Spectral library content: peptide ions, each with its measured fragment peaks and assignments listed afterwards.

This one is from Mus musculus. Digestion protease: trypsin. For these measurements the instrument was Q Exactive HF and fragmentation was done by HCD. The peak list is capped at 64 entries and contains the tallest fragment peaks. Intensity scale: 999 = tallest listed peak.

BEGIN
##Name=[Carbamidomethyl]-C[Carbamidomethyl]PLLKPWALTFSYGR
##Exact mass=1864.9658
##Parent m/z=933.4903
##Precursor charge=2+
MZ=129.102 rel_int=216
MZ=133.068 rel_int=53
MZ=133.180 rel_int=30
MZ=136.075 rel_int=63 assignment=imm(Y)
MZ=141.102 rel_int=29
MZ=151.086 rel_int=30
MZ=158.092 rel_int=31 assignment=y1-NH3+
MZ=159.091 rel_int=32 assignment=imm(W)
MZ=169.097 rel_int=64
MZ=175.119 rel_int=81 assignment=y1+
MZ=183.149 rel_int=115 assignment=internal PL-CO
MZ=187.144 rel_int=63 assignment=internal LT-CO
MZ=190.064 rel_int=186 assignment=a1+
MZ=211.144 rel_int=223 assignment=internal PL
MZ=215.139 rel_int=94 assignment=internal LT
MZ=219.112 rel_int=28
MZ=224.102 rel_int=44
MZ=232.140 rel_int=28 assignment=y2+
MZ=241.063 rel_int=88
MZ=242.186 rel_int=71 assignment=internal LK
MZ=256.146 rel_int=47 assignment=internal PW-CO
MZ=261.158 rel_int=32
MZ=268.165 rel_int=41 assignment=internal ALT-H2O
MZ=270.090 rel_int=240
MZ=284.138 rel_int=102 assignment=internal PW
MZ=286.175 rel_int=86 assignment=internal ALT
MZ=287.116 rel_int=131 assignment=a2+
MZ=298.085 rel_int=466
MZ=315.111 rel_int=548 assignment=b2+
MZ=324.228 rel_int=74 assignment=internal PLL
MZ=355.176 rel_int=220 assignment=internal PWA
MZ=371.172 rel_int=49
MZ=375.198 rel_int=52
MZ=378.175 rel_int=28 assignment=y3-NH3+
MZ=383.174 rel_int=131
MZ=395.201 rel_int=33 assignment=y3+
MZ=400.202 rel_int=31 assignment=a3+
MZ=411.168 rel_int=419
MZ=428.195 rel_int=199 assignment=b3+
MZ=439.236 rel_int=31
MZ=468.262 rel_int=63 assignment=internal PWAL
MZ=482.236 rel_int=41 assignment=y4+
MZ=504.241 rel_int=28
MZ=513.284 rel_int=31 assignment=a4+
MZ=524.250 rel_int=50
MZ=541.277 rel_int=43 assignment=b4+
MZ=551.302 rel_int=34
MZ=575.277 rel_int=52
MZ=629.303 rel_int=51 assignment=y5+
MZ=698.365 rel_int=29
MZ=730.349 rel_int=59 assignment=y6+
MZ=775.352 rel_int=29
MZ=843.434 rel_int=56 assignment=y7+
MZ=914.470 rel_int=86 assignment=y8+
MZ=1100.552 rel_int=62 assignment=y9+
MZ=1153.581 rel_int=38
MZ=1179.591 rel_int=53 assignment=y10-H2O+
MZ=1180.586 rel_int=58 assignment=y10-NH3+
MZ=1197.603 rel_int=999 assignment=y10+
MZ=1308.683 rel_int=36 assignment=y11-NH3+
MZ=1325.697 rel_int=187 assignment=y11+
MZ=1438.783 rel_int=94 assignment=y12+
MZ=1551.872 rel_int=47 assignment=y13+
MZ=1648.923 rel_int=47 assignment=y14+
END
Confidence: 90%